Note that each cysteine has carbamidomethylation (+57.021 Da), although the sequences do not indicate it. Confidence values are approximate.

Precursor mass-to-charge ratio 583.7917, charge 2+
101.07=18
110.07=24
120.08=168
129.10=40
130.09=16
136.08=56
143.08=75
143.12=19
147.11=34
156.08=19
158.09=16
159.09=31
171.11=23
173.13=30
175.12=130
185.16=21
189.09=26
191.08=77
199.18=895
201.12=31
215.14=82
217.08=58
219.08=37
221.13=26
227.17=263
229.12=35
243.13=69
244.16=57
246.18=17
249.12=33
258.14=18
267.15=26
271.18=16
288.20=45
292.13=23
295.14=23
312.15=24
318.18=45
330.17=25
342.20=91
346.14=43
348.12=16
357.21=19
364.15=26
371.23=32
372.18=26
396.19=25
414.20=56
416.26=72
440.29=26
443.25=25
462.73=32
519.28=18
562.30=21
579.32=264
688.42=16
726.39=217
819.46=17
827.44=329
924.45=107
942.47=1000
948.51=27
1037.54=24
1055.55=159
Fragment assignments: 147.11 y1 +K, 246.18 y2 +V, 688.42 y6, 819.46 y7 +M, 948.51 y8 +E, 219.08 b2 +SM, 348.12 b3 +E, 129.10 y1-H2O, 130.09 y1-NH3, 357.21 y3-H2O, 191.08 a2
Assignment: SMEMSLLEVK (90%)
Monoisotopic mass: 1165.5723 Da | Error: -2.9 ppm | Share of listed intensity explained: 6% | Backbone bonds with an ion: 5 of 9 | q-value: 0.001 | Neutral mass: 1165.569 Da | Order not fixed by the main ion series: S1-M2, S5-E8

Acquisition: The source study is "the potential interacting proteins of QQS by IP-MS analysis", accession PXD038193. Taxon: Arabidopsis thaliana. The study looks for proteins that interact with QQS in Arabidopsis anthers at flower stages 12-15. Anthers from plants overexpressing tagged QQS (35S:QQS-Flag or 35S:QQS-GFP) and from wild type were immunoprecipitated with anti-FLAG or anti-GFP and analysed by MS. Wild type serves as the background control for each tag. The sample: material: anthers; time: flower stage 12-15; genotype: QQS overexpression (35S:QQS-Flag); extract: anti-FLAG immunoprecipitation. The peptides come from proteins digested with trypsin. Spectra from LTQ, fragmentation method HCD.